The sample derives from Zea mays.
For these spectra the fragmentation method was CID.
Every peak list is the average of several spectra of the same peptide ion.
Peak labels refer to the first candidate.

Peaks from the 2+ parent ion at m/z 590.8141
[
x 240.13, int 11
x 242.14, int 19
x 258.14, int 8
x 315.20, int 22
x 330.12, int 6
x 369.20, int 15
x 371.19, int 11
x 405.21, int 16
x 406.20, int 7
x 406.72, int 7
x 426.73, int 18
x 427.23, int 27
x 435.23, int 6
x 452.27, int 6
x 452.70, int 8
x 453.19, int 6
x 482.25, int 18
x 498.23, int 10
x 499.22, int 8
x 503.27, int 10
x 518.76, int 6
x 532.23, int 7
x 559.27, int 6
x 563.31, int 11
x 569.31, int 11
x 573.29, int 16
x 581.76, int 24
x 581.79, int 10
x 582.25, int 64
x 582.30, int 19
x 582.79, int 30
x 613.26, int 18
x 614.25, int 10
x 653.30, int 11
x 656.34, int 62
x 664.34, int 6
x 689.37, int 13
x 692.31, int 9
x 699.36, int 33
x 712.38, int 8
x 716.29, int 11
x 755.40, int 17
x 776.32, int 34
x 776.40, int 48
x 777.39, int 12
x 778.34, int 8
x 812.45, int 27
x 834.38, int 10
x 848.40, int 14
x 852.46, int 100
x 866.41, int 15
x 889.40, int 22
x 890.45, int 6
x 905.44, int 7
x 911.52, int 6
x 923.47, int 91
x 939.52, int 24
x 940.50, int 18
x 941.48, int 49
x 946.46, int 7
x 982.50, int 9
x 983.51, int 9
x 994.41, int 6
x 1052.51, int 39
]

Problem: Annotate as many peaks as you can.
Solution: 315.20 y3 +PAK; 503.27 y5 +TS; 689.37 y7 +VS; 776.40 y8 +S; 923.47 y9 +F; 1052.51 y10 +E; 258.14 b2 +KE; 405.21 b3 +F; 866.41 b8; 905.44 y9-H2O; 240.13 b2-H2O; 573.29 b5-H2O; 848.40 b8-H2O; 581.79 parent-H2O++; 582.30 parent-NH3++; 406.20 b3 13C

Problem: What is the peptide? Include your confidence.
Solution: KEFSVSTSPAK - very high, 99%

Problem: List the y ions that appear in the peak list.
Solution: y3, y5, y7, y8, y9 and y10.

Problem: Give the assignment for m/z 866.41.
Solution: The m/z 866.41 peak is b8, meaning the first 8 residues (KEFSVSTS), charge 1+.

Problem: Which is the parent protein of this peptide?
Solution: Indole-3-acetaldehyde oxidase (AO1, O23887), residues 1304 to 1314.

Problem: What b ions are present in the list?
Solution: b2, b3 and b8.